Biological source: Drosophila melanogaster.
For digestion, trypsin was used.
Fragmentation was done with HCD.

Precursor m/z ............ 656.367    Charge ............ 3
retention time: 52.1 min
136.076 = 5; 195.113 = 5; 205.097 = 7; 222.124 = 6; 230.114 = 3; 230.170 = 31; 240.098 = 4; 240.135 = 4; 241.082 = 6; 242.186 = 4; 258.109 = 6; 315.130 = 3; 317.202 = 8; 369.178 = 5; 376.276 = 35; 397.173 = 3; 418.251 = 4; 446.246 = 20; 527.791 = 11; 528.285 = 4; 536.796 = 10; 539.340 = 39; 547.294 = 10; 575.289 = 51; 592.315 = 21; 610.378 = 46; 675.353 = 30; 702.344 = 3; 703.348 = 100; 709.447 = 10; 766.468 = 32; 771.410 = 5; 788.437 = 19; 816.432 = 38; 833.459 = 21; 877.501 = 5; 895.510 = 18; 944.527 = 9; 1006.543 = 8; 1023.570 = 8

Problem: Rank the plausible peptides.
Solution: SEEQLK(tmt)QEGVAYK(tmt)
Match confidence: firm

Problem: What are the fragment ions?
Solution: 136.076 is Imm-Y | 230.170 is tag ion | 315.130 is int. QEG | 376.276 is y1 | 527.791 is b7-H2O++ | 528.285 is b7-NH3++ | 536.796 is b7++ | 539.340 is y2 | 592.315 is b8-H2O++ | 610.378 is y3 | 709.447 is y4 | 766.468 is y5 | 877.501 is y6-H2O | 895.510 is y6 | 944.527 is b6 | 1006.543 is y7-NH3 | 1023.570 is y7

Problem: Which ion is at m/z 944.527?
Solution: The signal at m/z 944.527 corresponds to b6, namely the first 6 residues (SEEQLK), charge 1+.

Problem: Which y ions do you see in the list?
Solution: y1, y2, y3, y4, y5, y6 and y7.